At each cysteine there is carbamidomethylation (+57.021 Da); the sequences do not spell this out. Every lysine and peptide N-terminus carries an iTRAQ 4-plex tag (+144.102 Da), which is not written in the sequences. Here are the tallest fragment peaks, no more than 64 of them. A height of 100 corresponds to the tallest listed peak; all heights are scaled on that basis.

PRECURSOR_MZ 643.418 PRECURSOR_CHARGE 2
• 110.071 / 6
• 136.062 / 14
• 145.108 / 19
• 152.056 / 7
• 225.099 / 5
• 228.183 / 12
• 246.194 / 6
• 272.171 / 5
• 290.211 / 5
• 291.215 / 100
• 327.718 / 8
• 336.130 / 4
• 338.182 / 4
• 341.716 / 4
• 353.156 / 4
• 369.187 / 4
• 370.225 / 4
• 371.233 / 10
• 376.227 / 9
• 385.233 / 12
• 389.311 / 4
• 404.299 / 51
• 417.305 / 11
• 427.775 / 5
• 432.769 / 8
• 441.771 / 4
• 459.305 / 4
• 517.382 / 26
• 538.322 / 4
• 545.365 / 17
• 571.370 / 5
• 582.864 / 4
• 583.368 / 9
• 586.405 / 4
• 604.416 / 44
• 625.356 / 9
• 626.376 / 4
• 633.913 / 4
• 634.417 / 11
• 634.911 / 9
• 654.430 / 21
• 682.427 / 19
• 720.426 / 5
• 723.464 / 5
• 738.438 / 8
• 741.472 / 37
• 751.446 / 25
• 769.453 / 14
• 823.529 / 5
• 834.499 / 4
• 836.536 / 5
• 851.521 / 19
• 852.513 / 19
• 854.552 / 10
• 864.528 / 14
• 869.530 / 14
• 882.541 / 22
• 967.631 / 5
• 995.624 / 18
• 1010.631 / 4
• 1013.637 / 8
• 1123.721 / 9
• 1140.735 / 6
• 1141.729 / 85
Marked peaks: y1 291.215; y2 404.299; y4 604.416; y5 741.472; y3 517.382; b4-18 751.446; b5 882.541; a3 654.430; b3 682.427; y6-17 852.513; y6-18 851.521; cleaved tag 145.108; b6 995.624; b2 545.365; b4 769.453; y6 869.530; b5-18 864.528; b4^2 385.233; b1 417.305; parent-18^2 634.417; parent-17^2 634.911; b4-18^2 376.227; b5-18^2 432.769; imm. H 110.071; y5-18 723.464; a6 967.631; HS internal 225.099; a1 389.311; b5^2 441.771; HSL internal 338.182; y4-18 586.405; QHS internal 353.156
Ranked matches:
  KQHSLLK	firm
Modifications: only the fixed ones; Chemical formula: C50[13C]9H104N15[15N]3O13; Theoretical neutral mass: 1284.8243 Da; Intensity explained: 68%; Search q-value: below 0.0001; Organism: Mus musculus; Observed mass: 1284.821 Da

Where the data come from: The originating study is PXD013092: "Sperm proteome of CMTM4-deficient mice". The sample derives from Mus musculus. Recorded for this sample: material: sperm; itraq mix: Cmtm4 knockout and wild type. Protease used: trypsin. Run on Q Exactive.